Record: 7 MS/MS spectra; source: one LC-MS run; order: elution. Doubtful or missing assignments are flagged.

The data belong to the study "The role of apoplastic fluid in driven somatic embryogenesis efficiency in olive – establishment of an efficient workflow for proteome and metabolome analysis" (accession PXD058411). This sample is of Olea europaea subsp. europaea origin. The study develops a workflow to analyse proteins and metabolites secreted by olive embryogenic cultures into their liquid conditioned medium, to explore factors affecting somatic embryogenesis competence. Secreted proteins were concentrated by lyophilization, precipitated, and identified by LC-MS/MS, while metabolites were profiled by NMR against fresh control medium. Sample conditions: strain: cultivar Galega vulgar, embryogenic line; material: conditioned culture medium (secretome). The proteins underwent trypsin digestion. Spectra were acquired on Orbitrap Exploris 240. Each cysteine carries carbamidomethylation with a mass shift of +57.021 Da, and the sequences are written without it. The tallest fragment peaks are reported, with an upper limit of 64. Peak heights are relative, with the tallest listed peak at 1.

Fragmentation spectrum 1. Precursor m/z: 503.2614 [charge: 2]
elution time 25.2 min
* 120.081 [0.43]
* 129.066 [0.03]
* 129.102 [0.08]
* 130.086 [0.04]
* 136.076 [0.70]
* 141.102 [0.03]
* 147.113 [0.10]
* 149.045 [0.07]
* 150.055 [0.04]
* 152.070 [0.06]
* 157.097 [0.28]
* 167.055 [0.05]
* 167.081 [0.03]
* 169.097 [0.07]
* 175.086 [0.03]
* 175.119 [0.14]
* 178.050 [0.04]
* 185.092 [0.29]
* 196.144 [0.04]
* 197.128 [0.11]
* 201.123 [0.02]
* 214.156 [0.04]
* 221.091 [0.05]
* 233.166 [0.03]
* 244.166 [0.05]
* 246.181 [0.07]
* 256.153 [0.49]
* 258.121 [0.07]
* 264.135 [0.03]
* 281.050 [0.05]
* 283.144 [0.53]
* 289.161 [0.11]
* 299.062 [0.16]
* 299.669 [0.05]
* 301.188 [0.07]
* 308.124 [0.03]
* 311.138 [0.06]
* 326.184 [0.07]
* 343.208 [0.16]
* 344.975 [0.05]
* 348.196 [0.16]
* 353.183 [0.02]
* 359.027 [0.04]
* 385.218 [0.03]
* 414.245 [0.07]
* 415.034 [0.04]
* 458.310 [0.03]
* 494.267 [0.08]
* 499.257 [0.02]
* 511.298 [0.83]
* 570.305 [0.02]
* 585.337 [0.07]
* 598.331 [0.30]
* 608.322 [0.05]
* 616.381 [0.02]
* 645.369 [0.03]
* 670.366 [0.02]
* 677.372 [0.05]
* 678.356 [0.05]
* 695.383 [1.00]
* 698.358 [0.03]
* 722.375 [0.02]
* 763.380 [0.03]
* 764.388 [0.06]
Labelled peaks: {"175.12": "y1 +R", "343.21": "y3 +PA", "414.25": "y4 +A", "511.30": "y5 +P", "256.15": "y5^2", "598.33": "y6 +S", "299.67": "y6^2", "695.38": "y7 +P", "348.20": "y7^2", "311.14": "b2 +YF", "326.18": "y3-NH3", "494.27": "y5-NH3", "677.37": "y7-H2O", "678.36": "y7-NH3", "283.14": "a2", "141.10": "int(PA-CO)", "157.10": "int(PS-CO)", "167.08": "int(PS-H2O)", "169.10": "int(PA)", "185.09": "int(PS)", "353.18": "int(PSPA)", "120.08": "immonium F", "136.08": "immonium Y"}
Possible peptides: {"YFPSPAPAR": "99%"}
PTMs: none
Elemental formula: C48H68N12O12
Theoretical neutral mass: 1004.5080 Da
Share of listed intensity explained: 74%
Order taken from the database: Y1-F2, P7-A8

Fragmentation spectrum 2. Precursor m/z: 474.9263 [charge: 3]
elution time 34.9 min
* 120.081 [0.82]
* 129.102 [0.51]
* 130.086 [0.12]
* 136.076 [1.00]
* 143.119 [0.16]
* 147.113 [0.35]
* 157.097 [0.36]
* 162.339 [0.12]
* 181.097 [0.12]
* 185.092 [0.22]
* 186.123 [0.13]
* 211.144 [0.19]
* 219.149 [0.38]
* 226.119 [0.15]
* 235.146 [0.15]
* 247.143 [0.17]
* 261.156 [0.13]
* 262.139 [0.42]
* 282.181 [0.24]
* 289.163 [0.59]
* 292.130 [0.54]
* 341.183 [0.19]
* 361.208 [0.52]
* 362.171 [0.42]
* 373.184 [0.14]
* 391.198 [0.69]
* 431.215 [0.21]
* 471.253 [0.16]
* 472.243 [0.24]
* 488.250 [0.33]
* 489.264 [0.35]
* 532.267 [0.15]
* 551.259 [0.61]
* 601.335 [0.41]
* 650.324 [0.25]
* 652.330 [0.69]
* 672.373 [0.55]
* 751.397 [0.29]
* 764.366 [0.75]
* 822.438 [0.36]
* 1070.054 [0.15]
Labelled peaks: {"147.11": "y1 +K", "262.14": "y2 +D", "361.21": "y3 +V", "489.26": "y4 +Q", "652.33": "y5 +Y", "751.40": "y6 +V", "822.44": "y7 +A", "391.20": "b3 +KDF", "488.25": "b4 +P", "601.34": "b5 +L", "672.37": "b6 +A", "129.10": "y1-H2O", "130.09": "y1-NH3", "471.25": "y4-H2O", "472.24": "y4-NH3", "226.12": "b2-H2O", "373.18": "b3-H2O", "211.14": "int(PL)", "282.18": "int(PLA)", "292.13": "int(YQ)", "120.08": "immonium F", "136.08": "immonium Y"}
Possible peptides: {"KDFPLAVYQVDK": "99%"}
PTMs: none
Elemental formula: C67H103N15O19
Theoretical neutral mass: 1421.7555 Da
Share of listed intensity explained: 63%
Order taken from the database: K1-F3

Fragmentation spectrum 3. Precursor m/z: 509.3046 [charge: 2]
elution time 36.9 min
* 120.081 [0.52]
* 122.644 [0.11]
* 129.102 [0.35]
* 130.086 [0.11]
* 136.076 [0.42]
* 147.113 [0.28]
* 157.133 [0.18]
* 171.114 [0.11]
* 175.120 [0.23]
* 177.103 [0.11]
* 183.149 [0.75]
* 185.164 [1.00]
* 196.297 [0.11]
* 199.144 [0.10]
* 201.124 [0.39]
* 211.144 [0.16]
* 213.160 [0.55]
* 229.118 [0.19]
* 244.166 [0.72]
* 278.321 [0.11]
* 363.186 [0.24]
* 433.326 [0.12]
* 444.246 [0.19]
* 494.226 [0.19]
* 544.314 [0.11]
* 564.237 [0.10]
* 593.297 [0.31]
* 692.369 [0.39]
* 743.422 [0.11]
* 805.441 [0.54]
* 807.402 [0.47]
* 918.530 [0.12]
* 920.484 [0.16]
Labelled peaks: {"147.11": "y1 +K", "363.19": "y3 +SE", "494.23": "y4 +M", "593.30": "y5 +V", "692.37": "y6 +V", "805.44": "y7 +I", "918.53": "y8 +I", "213.16": "b2 +VI", "129.10": "y1-H2O", "130.09": "y1-NH3", "185.16": "a2"}
Possible peptides: {"VIIVVMSEK": "99%"}
PTMs: none
Elemental formula: C46H84N10O13S
Theoretical neutral mass: 1016.5940 Da
Share of listed intensity explained: 43%
Source protein: Early nodulin 1 (OLEA9_A119526, A0A8S0V2S5)
Species: Olea europaea
Order taken from the database: S7-E8

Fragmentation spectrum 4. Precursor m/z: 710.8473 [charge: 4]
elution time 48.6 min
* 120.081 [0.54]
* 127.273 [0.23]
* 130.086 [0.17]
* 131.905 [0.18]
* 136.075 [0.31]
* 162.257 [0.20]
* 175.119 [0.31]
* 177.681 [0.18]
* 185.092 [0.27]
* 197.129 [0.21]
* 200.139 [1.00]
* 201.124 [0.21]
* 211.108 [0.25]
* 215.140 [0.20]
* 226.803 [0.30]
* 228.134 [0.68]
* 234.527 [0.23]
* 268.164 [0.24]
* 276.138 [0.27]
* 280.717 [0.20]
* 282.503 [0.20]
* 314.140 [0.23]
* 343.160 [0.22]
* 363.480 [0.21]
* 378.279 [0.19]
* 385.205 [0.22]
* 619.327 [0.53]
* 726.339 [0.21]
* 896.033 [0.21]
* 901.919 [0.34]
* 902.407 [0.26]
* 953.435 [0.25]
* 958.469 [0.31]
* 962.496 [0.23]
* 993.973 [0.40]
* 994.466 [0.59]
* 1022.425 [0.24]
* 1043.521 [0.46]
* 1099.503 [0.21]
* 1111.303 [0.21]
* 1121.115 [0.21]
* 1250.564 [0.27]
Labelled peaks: {"175.12": "y1 +R", "726.34": "y6", "1250.56": "y11", "901.92": "y17^2", "958.47": "y18^2 +L", "993.97": "y19^2 +A", "1043.52": "y20^2 +V", "228.13": "b2 +NL", "343.16": "b3 +D", "211.11": "b2-NH3", "200.14": "a2", "197.13": "int(TI-H2O)", "201.12": "int(LS)", "215.14": "int(TI)", "120.08": "immonium F", "994.47": "y19^2 13C"}
Possible peptides: {"NLDPTDVVALSGGHTIGLGHCTSFTDR": "90%"}
PTMs: only the fixed ones
Elemental formula: C120H190N36O42S
Theoretical neutral mass: 2839.3559 Da
Share of listed intensity explained: 50%
Source protein: Peroxidase (OLEA9_A080479, A0A8S0PG50)
Species: Olea europaea
Order taken from the database: N1-L2, P4-V7, S11-I16, G17-C21, T22-D26

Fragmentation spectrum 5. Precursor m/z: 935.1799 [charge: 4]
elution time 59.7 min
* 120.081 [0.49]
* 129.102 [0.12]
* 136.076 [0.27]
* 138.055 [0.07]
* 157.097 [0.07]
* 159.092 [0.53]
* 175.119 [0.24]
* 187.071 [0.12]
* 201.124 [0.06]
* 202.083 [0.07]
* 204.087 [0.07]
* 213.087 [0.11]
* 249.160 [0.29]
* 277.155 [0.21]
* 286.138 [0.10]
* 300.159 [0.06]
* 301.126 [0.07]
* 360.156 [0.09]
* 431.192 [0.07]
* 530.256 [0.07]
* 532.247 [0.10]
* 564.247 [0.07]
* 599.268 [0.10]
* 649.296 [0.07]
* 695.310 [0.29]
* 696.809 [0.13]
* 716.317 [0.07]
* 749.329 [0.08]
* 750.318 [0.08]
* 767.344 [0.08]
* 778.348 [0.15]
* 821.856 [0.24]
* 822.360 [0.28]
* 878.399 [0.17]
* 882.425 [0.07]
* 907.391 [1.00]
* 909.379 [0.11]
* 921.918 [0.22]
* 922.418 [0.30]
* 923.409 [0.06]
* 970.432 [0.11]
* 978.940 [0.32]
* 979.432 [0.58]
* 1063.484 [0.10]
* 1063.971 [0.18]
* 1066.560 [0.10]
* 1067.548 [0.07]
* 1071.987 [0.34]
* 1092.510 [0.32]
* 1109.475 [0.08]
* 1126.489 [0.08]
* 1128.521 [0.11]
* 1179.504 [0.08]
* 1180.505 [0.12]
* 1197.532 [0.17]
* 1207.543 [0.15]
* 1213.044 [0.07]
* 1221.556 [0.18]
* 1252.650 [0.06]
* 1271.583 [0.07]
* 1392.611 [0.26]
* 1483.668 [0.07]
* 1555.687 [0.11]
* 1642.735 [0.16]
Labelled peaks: {"175.12": "y1 +R", "532.25": "y4 +NQD", "695.31": "y5 +Y", "907.39": "y7 +PD", "1092.51": "y9 +GK", "1207.54": "y10 +D", "1392.61": "y12 +GQ", "696.81": "y12^2", "1555.69": "y13 +Y", "778.35": "y13^2", "1642.74": "y14 +S", "821.86": "y14^2", "878.40": "y15^2 +L", "921.92": "y16^2 +S", "978.94": "y17^2 +N", "1071.99": "y18^2 +W", "1128.52": "y19^2 +L", "1221.56": "y21^2 +GE", "277.16": "b2 +IY", "767.34": "b7", "979.43": "b9 +PD", "1126.49": "b10 +F", "1197.53": "b11 +A", "970.43": "y17-NH3^2", "1063.48": "y18-NH3^2", "1213.04": "y21-NH3^2", "749.33": "b7-H2O", "750.32": "b7-NH3", "1109.48": "b10-NH3", "1179.50": "b11-H2O", "1180.51": "b11-NH3", "249.16": "a2", "129.10": "int(VG-CO)", "157.10": "int(VG)", "187.07": "int(GE)", "201.12": "int(SL)", "202.08": "int(NS)", "213.09": "int(PD)", "286.14": "int(TSP)", "360.16": "int(PDF)", "431.19": "int(PDFA)", "120.08": "immonium F", "136.08": "immonium Y", "159.09": "immonium W", "822.36": "y14^2 13C", "922.42": "y16^2 13C"}
Possible peptides: {"IYMGNTSPDFAVGELWNSLSYGQDGKPDYNQDR": "99%"}
PTMs: none
Elemental formula: C164H237N43O56S
Theoretical neutral mass: 3736.6740 Da
Share of listed intensity explained: 86%
Source protein: Alpha-amylase (OLEA9_A107888, A0A8S0PKP6)
Species: Olea europaea
Order taken from the database: I1-Y2, M3-S7, P8-D9, G13-E14, G22-Q23, G25-K26, P27-D28, N30-D32

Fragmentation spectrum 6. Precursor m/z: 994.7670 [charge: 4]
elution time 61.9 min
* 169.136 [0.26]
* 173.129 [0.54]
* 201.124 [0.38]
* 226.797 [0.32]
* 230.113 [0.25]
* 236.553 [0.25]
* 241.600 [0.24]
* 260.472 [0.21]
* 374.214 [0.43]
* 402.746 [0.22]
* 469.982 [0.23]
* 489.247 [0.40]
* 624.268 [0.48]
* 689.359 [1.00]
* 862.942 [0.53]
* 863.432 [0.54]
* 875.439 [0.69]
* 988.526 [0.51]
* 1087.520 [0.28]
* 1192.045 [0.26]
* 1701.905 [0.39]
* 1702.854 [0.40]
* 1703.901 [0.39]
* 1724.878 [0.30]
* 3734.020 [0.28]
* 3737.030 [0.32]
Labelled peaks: {"374.21": "y3 +QAR", "489.25": "y4 +D", "689.36": "y6 +SI", "875.44": "y7 +W", "988.53": "y8 +L", "1724.88": "y16", "862.94": "y16^2", "201.12": "b2 +TV", "1701.91": "b16", "173.13": "a2"}
Possible peptides: {"TVLTTTAVLHYTNSQAPVSGPLPAGPADDILWSIDQAR": "60%", "none of these": "40%"}

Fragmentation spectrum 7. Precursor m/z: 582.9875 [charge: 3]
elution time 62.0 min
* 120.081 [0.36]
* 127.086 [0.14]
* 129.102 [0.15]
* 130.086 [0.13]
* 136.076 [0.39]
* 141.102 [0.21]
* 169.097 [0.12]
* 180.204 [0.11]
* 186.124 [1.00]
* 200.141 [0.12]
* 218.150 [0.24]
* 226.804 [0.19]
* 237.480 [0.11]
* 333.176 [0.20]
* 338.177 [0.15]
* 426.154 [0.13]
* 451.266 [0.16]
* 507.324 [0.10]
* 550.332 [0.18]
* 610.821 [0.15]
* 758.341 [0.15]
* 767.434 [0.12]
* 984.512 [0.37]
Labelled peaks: {"218.15": "y2 +AK", "333.18": "y3 +D", "758.34": "y6 +DYF", "984.51": "y8 +LL", "610.82": "y10^2 +HV", "767.43": "y13^2 +LSL", "129.10": "y1-H2O", "130.09": "y1-NH3", "200.14": "y2-H2O", "186.12": "a2", "451.27": "int(LSLH)", "120.08": "immonium F", "136.08": "immonium Y"}
Possible peptides: {"NVLSLHVLLDYFDAK": "90%"}
PTMs: none
Elemental formula: C82H127N19O23
Theoretical neutral mass: 1745.9352 Da
Share of listed intensity explained: 71%
Source protein: Fasciclin-like arabinogalactan 1 (OLEA9_A015667, A0A8S0SSC1)
Species: Olea europaea
Order taken from the database: N1-V2, L3-L5, H6-V7, D10-F12, A14-K15